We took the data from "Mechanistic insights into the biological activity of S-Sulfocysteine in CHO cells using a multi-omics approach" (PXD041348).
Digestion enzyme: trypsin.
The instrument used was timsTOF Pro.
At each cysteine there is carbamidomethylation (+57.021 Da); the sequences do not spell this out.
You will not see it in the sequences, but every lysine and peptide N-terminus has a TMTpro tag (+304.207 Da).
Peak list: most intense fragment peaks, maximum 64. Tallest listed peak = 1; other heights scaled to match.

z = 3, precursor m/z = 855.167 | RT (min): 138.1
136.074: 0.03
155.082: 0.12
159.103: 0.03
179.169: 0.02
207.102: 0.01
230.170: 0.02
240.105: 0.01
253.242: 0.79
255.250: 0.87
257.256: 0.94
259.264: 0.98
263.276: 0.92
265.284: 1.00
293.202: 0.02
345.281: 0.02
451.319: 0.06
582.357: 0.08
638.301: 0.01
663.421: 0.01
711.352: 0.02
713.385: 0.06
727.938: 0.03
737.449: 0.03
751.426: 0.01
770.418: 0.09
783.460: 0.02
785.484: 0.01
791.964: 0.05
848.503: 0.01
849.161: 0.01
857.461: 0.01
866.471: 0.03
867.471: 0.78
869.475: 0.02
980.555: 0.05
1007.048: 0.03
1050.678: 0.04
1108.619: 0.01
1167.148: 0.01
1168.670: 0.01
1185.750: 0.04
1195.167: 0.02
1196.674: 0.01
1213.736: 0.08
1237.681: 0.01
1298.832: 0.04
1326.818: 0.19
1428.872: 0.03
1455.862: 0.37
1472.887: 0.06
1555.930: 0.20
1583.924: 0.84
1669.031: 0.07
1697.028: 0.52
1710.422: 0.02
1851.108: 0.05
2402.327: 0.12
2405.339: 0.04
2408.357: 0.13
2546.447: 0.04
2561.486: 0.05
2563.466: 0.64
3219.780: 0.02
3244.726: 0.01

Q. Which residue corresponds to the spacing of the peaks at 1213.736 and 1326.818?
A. The spacing of 113.082 matches leucine or isoleucine (L/I), whose residue mass is 113.084.

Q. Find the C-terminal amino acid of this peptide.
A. Lysine, i.e. K.

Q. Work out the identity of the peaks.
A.
451.319 y1
582.357 y2
770.418 y4
867.471 y5
980.555 y6
1108.619 y7
1050.678 b4
1213.736 b5
1326.818 b6
1455.862 b7
1583.924 b8
1697.028 b9
1851.108 b11
783.460 b8-H2O(2+)
1185.750 a5
1298.832 a6
1555.930 a8
849.161 precursor-H2O(3+)
2563.466 precursor
136.074 immonium Y

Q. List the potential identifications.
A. LKAEYLEQLPGMMK - 0.99

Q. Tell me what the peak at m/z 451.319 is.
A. The signal at m/z 451.319 corresponds to y1, namely the last residue (K), charge 1+.

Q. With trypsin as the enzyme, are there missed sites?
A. 1 missed, following K2.

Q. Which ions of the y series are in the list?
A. y1, y2, y4, y5, y6 and y7.

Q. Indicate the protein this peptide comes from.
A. Glutathione S-transferase Mu 4 (H671_1g2857, A0A061IJC4), residues 123 to 136 (other genes whose proteins hold it: 1).